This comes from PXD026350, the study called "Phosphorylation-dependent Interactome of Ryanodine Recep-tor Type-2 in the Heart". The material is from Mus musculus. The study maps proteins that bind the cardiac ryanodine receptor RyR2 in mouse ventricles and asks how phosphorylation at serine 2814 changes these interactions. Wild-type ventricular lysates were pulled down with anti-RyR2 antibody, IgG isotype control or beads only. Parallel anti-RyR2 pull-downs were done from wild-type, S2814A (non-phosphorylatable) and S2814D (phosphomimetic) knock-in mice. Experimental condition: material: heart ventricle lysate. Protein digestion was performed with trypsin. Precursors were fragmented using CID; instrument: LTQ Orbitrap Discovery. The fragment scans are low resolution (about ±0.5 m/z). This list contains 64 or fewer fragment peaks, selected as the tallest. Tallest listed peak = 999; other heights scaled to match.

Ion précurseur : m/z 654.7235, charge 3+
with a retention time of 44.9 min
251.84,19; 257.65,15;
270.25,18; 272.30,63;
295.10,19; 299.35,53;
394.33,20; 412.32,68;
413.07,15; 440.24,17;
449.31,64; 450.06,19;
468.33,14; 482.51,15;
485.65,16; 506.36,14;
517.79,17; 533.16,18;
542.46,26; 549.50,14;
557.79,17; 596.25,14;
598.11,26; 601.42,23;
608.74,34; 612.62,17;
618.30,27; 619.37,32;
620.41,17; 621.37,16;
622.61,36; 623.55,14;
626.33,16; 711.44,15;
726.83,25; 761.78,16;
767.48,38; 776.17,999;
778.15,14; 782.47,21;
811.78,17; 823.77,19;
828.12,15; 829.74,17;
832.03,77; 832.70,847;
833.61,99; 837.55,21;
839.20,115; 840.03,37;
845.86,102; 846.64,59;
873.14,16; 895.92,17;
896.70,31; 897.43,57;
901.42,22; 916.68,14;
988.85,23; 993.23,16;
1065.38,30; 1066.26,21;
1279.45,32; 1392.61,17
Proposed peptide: (+57.02)-LKLPAVVTADLRLNEPR
Confidence in the match: 80%
Explained peaks: 272.30 [y2], 299.35 [b2], 412.32 [b3], 449.31 [y7^2+], 542.46 [y9^2+], 598.11 [y16^3+], 776.17 [y14^2+], 832.70 [y15^2+], 845.86 [b15^2+], 896.70 [y16^2+], 897.43 [y7]